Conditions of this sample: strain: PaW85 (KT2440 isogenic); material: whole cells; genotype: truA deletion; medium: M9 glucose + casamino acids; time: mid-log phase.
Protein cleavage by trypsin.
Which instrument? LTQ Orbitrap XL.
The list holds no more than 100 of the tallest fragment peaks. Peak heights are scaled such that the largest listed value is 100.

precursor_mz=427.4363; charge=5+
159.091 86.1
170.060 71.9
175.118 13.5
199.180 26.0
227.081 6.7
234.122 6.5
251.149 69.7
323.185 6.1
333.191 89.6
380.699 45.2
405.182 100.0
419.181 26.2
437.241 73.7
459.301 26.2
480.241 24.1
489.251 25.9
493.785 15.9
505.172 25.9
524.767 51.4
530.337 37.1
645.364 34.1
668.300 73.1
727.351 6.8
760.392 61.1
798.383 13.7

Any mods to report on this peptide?
Nope.

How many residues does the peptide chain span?
Number of residues: 19.

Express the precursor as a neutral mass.
2132.145 Da, which is the difference m/z − 1.00728 multiplied by 5.

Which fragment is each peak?
175.12 y1 +R | 459.30 y4 +GKV | 530.34 y5 +A | 645.36 y6 +D | 323.19 y6++ | 760.39 y7 +D | 380.70 y7++ | 437.24 y8++ +L | 493.79 y9++ +L | 251.15 b2 +LH | 489.25 b8++ | 524.77 b9++ +A | 480.24 b8-H2O++ | 159.09 immonium W

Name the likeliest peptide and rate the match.
LHTWARPDAVLLDDAGKVR
Confidence in the match: confident

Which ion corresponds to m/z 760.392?
Assignment for m/z 760.392: y7, i.e. the last 7 residues (DDAGKVR), charge 1+.

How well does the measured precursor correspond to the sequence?
Computed m/z 427.4371, giving -1.8 ppm error.

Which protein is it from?
dihydrouracil dehydrogenase (NAD(+)) (pydX, Q88FQ1), residues 329 to 347.